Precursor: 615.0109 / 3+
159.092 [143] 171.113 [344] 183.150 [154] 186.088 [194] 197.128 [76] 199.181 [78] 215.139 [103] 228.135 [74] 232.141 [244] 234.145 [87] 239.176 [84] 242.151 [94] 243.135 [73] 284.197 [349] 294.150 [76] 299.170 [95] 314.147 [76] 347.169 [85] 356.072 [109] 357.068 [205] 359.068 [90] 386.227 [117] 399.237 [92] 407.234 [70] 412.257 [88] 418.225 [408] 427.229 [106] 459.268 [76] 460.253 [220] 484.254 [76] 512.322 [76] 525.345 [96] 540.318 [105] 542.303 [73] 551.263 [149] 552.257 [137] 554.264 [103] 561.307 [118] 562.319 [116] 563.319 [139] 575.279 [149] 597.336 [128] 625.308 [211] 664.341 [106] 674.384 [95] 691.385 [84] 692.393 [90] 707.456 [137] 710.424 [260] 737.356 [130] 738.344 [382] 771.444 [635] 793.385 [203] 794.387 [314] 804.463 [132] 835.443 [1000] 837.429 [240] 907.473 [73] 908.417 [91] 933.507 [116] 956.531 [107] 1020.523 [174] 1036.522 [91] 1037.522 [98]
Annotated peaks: {"b2": 171.11, "int(AGG)": 186.09, "int(GGI)": 228.14, "int(LGA)": 242.15, "b3": 284.20, "y2": 294.15, "int(IGQ)": 299.17, "y7-CH4SO(2+)": 386.23, "y3": 407.23, "y7(2+)": 418.23, "b6": 525.35, "int(PLAM[Oxidation]L)": 542.30, "y4": 554.26, "y5-CH4SO": 561.31, "y5": 625.31, "b9": 710.42, "y7-CH4SO": 771.44, "y7": 835.44, "y9-CH4SO": 956.53, "y9": 1020.52}
Candidate: VAILGAAGGIGQPLAM[Oxidation]LM[Oxidation]K, probability 99%
PTMs: oxidation on M16 and oxidation on M18
Formula: C81H143N21O23S2
Bond coverage: 10 of 18
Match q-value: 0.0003
Observed mass: 1842.011 Da
Order not fixed by the main ion series: V1-A2, L4-A6, A7-G9, G11-Q12, P13-L14, M18-K19

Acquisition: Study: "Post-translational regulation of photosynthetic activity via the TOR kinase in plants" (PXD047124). The sample was obtained from Nicotiana benthamiana. Agroinfiltrated leaves; biotin-labelled proteins enriched on streptavidin beads, or GFP-fusions immunoprecipitated with anti-GFP nanobody beads; on-bead or S-trap trypsin digestion; C18 nanoLC, Q Exactive Plus positive mode, top-10 DDA. Conditions of this sample: material: leaf; treatment: biotin labelling; time: 30 min; extract: streptavidin enrichment of biotinylated proteins. Protein digestion was performed with trypsin. Fragmentation mode: HCD.